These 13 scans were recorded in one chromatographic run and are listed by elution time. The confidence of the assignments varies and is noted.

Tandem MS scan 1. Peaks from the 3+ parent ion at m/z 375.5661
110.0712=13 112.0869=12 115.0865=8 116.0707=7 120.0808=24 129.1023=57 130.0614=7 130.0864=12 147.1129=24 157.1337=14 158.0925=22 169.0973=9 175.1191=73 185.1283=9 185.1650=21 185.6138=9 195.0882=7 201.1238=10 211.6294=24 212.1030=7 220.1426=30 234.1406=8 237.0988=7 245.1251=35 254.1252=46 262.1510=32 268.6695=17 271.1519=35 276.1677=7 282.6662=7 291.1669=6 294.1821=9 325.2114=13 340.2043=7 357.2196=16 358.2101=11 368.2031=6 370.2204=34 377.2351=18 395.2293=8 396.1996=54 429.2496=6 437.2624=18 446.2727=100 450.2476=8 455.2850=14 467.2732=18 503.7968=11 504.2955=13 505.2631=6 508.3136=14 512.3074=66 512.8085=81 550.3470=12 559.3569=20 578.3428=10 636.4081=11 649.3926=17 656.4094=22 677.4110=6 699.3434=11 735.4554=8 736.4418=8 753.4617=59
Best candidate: VNRPPIALSR via the M+2 peak 0.99
Share of listed intensity explained: 59%; Precursor neutral mass: 1123.676 Da (M+2 peak)
Labelled peaks: y4 (446.27); y9(2+)+i (512.81); y1 (175.12); y9(2+) (512.31); y7 (753.46); NR internal (271.15); y2-17 (245.13); b3 (370.22); y2 (262.15); y6 (656.41); y1-17 (158.09); y5 (559.36); y7(2+) (377.24); b4 (467.27); IA-28 internal (157.13); y8(2+) (455.29); y9-17(2+)+i (504.30); Imm-R-17 (112.09); y9-17(2+) (503.80); y3-17 (358.21); LS internal (201.12); IA internal (185.13); b3(2+) (185.61); b4(2+) (234.14); y7-17 (736.44); b4-17 (450.25); y7-18 (735.46); b5(2+) (282.67); b6 (677.41); y4-17 (429.25); NRP internal (368.20)

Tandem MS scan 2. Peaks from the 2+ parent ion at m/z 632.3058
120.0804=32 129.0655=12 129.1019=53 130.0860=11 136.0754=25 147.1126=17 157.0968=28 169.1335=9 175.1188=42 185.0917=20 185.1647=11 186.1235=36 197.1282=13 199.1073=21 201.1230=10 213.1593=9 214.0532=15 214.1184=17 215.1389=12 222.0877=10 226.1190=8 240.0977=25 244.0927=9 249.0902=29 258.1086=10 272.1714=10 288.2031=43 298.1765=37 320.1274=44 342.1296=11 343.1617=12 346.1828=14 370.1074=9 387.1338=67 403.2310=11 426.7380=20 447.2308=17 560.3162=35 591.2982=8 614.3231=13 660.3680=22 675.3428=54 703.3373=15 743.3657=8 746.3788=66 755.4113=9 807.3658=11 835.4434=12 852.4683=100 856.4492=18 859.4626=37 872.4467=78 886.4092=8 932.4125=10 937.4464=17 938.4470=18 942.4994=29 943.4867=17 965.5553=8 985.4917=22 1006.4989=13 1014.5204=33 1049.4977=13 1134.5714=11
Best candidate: TM(ox)AAPDSGLDIR via the M+1 peak 0.99
Share of listed intensity explained: 23%; Precursor neutral mass: 1262.597 Da (M+1 peak)
Labelled peaks: y8 (872.45); b3 (320.13); y2 (288.20); y1 (175.12); y10 (1014.52); b2 (249.09); y6 (660.37); b2-64 (185.09); y9 (943.49); y3 (403.23)

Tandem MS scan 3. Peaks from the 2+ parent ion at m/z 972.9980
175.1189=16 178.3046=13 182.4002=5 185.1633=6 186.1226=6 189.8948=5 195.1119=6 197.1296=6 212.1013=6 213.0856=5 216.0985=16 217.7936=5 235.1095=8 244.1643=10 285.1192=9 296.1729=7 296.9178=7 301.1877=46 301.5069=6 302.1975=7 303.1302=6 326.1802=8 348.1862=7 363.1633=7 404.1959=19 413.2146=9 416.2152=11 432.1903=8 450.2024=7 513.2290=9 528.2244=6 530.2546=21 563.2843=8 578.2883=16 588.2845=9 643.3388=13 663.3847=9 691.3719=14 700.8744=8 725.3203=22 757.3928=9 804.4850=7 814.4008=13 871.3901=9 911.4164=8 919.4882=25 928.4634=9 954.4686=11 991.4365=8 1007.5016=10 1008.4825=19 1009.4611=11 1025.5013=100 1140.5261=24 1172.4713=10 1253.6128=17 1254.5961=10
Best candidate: KTQSFVLDPNGNLNDGPK via the M+1 peak 0.99
Share of listed intensity explained: 58%; Precursor neutral mass: 1943.981 Da (M+1 peak)
Labelled peaks: y10 (1025.50); y3 (301.19); b8 (919.49); y11 (1140.53); y5 (530.25); y10-17 (1008.48); y12 (1253.61); QS internal (216.10); b6 (691.37); y8 (814.40); y6 (643.34); y4 (416.22); y2 (244.16); y10-18 (1007.50); a6 (663.38); y9 (928.46); y7 (757.39); y5-17 (513.23); SF internal (235.11); y9-17 (911.42); QSF internal (363.16); PN internal (212.10); DP internal (213.09)

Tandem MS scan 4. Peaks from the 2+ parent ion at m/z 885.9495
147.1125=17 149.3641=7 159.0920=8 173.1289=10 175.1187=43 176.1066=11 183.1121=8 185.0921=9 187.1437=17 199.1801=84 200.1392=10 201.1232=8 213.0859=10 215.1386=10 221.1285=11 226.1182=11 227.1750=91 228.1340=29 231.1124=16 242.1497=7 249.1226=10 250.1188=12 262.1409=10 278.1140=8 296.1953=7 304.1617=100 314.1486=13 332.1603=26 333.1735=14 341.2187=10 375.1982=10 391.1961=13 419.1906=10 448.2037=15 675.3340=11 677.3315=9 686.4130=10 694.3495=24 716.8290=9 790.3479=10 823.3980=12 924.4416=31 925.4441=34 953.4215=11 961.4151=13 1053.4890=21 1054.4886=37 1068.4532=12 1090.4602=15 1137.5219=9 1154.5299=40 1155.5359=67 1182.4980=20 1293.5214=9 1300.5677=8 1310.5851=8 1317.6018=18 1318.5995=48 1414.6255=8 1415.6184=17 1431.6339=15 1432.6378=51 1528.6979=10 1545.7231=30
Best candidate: no reliable match
Precursor neutral mass: 1769.884 Da

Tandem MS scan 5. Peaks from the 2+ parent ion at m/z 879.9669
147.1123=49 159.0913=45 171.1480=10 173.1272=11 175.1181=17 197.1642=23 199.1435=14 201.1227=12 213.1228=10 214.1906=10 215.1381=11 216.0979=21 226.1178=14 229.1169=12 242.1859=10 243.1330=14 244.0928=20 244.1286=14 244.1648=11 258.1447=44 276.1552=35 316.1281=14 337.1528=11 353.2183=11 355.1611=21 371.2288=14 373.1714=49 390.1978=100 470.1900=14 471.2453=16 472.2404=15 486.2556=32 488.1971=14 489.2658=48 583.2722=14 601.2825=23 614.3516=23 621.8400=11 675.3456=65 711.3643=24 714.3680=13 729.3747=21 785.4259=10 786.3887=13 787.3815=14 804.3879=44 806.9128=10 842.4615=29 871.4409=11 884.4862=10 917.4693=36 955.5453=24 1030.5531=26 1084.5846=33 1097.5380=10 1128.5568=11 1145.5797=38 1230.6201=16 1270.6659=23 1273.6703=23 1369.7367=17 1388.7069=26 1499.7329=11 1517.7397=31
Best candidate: none found
Precursor neutral mass: 1757.919 Da

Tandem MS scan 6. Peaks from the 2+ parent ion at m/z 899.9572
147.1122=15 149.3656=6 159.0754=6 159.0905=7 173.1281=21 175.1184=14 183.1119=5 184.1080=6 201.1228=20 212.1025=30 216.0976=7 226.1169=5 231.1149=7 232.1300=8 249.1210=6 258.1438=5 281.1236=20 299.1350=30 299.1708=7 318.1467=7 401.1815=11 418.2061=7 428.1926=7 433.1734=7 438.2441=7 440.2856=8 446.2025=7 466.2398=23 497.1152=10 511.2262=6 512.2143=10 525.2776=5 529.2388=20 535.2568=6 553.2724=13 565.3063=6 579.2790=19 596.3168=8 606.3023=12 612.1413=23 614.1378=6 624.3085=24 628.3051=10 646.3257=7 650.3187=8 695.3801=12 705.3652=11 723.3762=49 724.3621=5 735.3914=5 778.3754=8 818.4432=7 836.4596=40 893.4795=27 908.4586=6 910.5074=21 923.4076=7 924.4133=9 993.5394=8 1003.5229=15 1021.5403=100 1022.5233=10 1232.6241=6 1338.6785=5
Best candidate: GTGLHSAVLGQPNSFTVN 0.99
Share of listed intensity explained: 66%; Precursor neutral mass: 1797.900 Da
Labelled peaks: b11 (1021.54); b8 (723.38); b9 (836.46); PN internal (212.10); PNS internal (299.14); b10 (893.48); b7 (624.31); b5 (466.24); TV-28 internal (173.13); PNS-18 internal (281.12); TV internal (201.12); b11-18 (1003.52); b6 (553.27); a8 (695.38); b7-18 (606.30); b8-18 (705.37); a11 (993.54); y2 (232.13); a7 (596.32); y7 (778.38); b9-18 (818.44); PNSF internal (446.20); b10-18(2+) (438.24); LGQ internal (299.17); b3 (216.10); b2 (159.08); b6-18 (535.26); b13 (1232.62); PN-28 internal (184.11); FT internal (249.12); SAV internal (258.14); TV-18 internal (183.11); a6 (525.28); QP internal (226.12)

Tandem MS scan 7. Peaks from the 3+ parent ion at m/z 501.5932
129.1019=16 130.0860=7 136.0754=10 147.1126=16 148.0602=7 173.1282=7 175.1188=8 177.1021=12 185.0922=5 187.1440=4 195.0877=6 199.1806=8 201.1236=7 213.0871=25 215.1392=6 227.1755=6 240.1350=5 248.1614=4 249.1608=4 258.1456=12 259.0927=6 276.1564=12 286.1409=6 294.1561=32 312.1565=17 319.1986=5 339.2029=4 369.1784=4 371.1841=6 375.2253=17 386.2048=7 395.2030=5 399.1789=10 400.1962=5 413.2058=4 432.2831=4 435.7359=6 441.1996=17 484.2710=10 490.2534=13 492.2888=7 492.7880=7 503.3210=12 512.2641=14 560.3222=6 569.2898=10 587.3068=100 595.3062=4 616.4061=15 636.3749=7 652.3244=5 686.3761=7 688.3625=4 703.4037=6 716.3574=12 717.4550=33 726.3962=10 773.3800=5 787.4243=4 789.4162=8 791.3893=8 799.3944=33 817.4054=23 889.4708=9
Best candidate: unidentified
Precursor neutral mass: 1501.758 Da

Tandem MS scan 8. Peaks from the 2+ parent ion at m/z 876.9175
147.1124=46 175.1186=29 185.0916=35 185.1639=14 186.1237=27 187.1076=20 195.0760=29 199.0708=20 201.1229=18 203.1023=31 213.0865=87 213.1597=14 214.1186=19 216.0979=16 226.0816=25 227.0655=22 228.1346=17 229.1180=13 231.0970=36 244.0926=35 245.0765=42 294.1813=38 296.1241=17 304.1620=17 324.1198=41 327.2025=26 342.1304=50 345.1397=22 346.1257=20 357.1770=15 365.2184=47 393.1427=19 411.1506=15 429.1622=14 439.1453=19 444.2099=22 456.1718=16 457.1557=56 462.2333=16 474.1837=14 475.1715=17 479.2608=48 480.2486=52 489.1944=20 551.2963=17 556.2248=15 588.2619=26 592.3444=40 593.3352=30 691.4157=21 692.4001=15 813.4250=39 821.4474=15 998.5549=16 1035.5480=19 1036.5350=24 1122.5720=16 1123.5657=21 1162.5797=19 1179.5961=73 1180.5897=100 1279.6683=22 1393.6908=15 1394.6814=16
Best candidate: ETENVGSSQEVIN(deam)AFK 0.60 / ETENVGSSQ(deam)EVINAFK 0.25 / ETEN(deam)VGSSQEVINAFK 0.05
The peaks do not settle the modification site.
Precursor neutral mass: 1751.820 Da
Labelled peaks, taking the likeliest candidate: y11 (1180.59); b2-18 (213.09); b4-17 (457.16); y4 (480.25); b3-18 (342.13); y3 (365.22); y1 (147.11); y2 (294.18); b2 (231.10); EN internal (244.09); a2 (203.10); y5 (593.34); NV-28 internal (186.12); EN-18 internal (226.08); y9 (1036.54); y12 (1279.67); TENV internal (444.21); TEN internal (345.14); y10 (1123.57); NV internal (214.12); y11-18 (1162.58); EV-28 internal (201.12); y4-18 (462.23); b4-18 (456.17); SQ internal (216.10); y6 (692.40); QEV internal (357.18); y7 (821.45); y13 (1393.69); b5-17 (556.22); VI-28 internal (185.16); VI internal (213.16); b4 (474.18); EV internal (229.12)

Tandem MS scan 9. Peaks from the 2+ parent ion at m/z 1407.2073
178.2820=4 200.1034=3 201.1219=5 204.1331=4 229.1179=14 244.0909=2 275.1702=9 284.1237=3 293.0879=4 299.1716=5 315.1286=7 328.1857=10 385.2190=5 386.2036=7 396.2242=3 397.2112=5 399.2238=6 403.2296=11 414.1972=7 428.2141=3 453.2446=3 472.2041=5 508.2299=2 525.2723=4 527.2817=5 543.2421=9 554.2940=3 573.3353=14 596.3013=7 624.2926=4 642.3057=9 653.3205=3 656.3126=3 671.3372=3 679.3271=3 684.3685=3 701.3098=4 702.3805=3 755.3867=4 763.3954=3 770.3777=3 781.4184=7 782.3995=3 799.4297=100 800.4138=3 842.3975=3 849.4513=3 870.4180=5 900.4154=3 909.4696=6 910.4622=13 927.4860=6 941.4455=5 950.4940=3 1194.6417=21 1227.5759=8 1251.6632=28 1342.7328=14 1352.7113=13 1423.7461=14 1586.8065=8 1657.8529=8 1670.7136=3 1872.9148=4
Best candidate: not identified
Precursor neutral mass: 2812.400 Da

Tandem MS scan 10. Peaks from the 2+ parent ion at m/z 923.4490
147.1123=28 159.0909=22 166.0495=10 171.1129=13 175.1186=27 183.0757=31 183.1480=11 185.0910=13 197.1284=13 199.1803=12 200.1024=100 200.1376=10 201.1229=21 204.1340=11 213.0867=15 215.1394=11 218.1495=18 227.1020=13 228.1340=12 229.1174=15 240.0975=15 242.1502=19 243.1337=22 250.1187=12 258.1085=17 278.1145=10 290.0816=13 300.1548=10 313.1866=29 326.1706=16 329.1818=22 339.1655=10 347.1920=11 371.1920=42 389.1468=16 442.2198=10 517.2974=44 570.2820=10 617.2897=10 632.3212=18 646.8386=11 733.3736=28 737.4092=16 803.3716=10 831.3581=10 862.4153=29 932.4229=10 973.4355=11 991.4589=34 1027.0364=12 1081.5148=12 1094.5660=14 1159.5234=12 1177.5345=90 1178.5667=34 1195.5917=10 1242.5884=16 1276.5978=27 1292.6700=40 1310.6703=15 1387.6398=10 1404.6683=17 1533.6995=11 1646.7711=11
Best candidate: no reliable match
Precursor neutral mass: 1844.883 Da

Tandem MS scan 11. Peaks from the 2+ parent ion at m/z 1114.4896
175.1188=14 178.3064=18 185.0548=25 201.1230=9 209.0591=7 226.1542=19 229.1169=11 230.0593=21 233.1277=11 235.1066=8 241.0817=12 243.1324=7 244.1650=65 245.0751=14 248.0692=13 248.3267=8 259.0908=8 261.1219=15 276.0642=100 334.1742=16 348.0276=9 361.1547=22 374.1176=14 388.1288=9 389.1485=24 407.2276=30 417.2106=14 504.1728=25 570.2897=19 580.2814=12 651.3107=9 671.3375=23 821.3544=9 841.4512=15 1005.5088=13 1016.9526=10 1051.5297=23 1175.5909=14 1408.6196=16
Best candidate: C(cam)DIDEEEYGIYAVTYYPK 0.90
Share of listed intensity explained: 67%; Precursor neutral mass: 2226.965 Da
Labelled peaks: b2 (276.06); y2 (244.17); y3 (407.23); b4 (504.17); b3 (389.15); y5 (671.34); a3 (361.15); y2-18 (226.15); y4 (570.29); YGI internal (334.17); y7 (841.45); YP internal (261.12); DEE internal (374.12); DE internal (245.08); a2 (248.07); EE-18 internal (241.08); DI internal (229.12); YP-28 internal (233.13); VT internal (201.12); EE internal (259.09); YA internal (235.11)

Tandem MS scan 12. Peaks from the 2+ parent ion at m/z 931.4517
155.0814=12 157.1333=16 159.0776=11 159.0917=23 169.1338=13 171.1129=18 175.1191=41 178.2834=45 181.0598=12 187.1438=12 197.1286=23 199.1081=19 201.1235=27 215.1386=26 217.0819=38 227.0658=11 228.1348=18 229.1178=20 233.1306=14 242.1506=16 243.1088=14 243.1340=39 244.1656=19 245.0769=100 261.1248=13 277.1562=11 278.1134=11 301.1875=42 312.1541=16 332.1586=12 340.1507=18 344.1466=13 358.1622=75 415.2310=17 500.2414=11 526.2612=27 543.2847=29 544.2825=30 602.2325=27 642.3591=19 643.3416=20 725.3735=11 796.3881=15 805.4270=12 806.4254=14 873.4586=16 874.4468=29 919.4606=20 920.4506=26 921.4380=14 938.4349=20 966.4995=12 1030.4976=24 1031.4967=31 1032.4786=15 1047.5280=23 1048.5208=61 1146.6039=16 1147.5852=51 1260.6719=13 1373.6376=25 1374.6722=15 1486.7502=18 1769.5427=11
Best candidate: DELEDLVQN(deam)YVQNGPK 0.80 / DELEDLVQ(deam)NYVQNGPK 0.05
Precursor neutral mass: 1860.889 Da
Labelled peaks, taking the likeliest candidate: b2 (245.08); b3 (358.16); y9 (1048.52); y10 (1147.59); y3 (301.19); EL internal (243.13); a2 (217.08); y9-17 (1031.50); y5 (543.28); y5-17 (526.26); DL-28 internal (201.12); b5 (602.23); EL-28 internal (215.14); y8 (920.45); DL internal (229.12); y6 (642.36); y2 (244.17); b3-18 (340.15); VQ internal (228.13); y4 (415.23); b7-18 (796.39); QN internal (243.11); y11 (1260.67); y7 (805.43); GP internal (155.08); b2-18 (227.07)

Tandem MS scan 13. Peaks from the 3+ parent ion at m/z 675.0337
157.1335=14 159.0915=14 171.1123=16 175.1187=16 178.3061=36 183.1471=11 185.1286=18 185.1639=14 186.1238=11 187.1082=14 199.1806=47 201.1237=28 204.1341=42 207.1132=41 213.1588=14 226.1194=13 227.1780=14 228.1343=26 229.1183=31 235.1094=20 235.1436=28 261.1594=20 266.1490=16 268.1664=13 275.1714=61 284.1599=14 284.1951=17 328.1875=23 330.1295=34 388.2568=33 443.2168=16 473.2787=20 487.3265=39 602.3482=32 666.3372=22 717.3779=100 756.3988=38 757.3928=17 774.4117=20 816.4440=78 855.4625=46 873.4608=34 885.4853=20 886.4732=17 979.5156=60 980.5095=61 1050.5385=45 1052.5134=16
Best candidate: LLEM(ox)LGTVVAYVDDVLAGK via the M+1 peak 0.99
Share of listed intensity explained: 70%; Precursor neutral mass: 2022.079 Da (M+1 peak)
Labelled peaks: y7 (717.38); y8 (816.44); y3 (275.17); y9 (979.52); a2 (199.18); b8-18 (855.46); y10 (1050.54); y2 (204.13); AY-28 internal (207.11); y5 (487.33); b7-18 (756.40); b8 (873.46); VDD internal (330.13); y4 (388.26); y6 (602.35); TV internal (201.12); DVL internal (328.19); b7 (774.41); AY internal (235.11); LA internal (185.13); VLA internal (284.20); LG internal (171.11); DDVL internal (443.22); VL internal (213.16); y2-17 (187.11); VL-28 internal (185.16); b2 (227.18); LA-28 internal (157.13); y2-18 (186.12)

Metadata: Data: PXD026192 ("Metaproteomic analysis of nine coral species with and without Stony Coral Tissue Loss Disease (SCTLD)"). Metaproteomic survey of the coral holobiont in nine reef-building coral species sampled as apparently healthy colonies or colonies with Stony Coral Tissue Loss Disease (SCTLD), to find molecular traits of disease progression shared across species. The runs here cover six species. Recorded for this sample: organism: Meandrina meandrites; material: coral nubbin (tissue with skeleton). Cleavage enzyme: trypsin. Run on Orbitrap Fusion Lumos.